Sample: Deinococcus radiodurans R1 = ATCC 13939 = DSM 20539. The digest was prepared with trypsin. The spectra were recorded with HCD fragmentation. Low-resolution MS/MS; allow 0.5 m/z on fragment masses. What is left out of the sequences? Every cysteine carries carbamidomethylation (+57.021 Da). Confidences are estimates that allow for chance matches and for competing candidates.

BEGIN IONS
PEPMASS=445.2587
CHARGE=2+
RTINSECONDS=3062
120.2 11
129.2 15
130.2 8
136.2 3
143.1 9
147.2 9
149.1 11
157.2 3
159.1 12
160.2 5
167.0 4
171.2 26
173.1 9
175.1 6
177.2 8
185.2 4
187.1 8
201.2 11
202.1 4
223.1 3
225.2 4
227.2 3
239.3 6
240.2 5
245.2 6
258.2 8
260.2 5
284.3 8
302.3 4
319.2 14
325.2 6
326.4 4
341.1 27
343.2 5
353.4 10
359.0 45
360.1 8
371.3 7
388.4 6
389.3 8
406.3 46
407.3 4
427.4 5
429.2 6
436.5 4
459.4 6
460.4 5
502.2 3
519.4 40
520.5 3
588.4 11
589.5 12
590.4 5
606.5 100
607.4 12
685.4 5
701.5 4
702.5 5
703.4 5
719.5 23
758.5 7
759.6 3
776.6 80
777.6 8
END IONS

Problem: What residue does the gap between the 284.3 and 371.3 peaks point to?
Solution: With a residue mass of 87.0, serine (S) matches the gap of 87.0.

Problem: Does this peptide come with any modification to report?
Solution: None.

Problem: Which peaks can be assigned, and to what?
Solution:
143.1 a2
171.2 b2
284.3 b3
302.3 y3-NH3
319.2 y3
353.4 b4-H2O
371.3 b4
388.4 y4-H2O
406.3 y4
407.3 y4+i
519.4 y5
520.5 y5+i
588.4 y6-H2O
589.5 y6-NH3
590.4 y6-NH3+i
606.5 y6
607.4 y6+i
701.5 y7-H2O
702.5 y7-NH3
719.5 y7
758.5 y8-H2O
759.6 y8-H2O+i
776.6 y8
777.6 y8+i

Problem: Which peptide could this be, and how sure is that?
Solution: LGLSLSGSR
Assignment confidence: 99%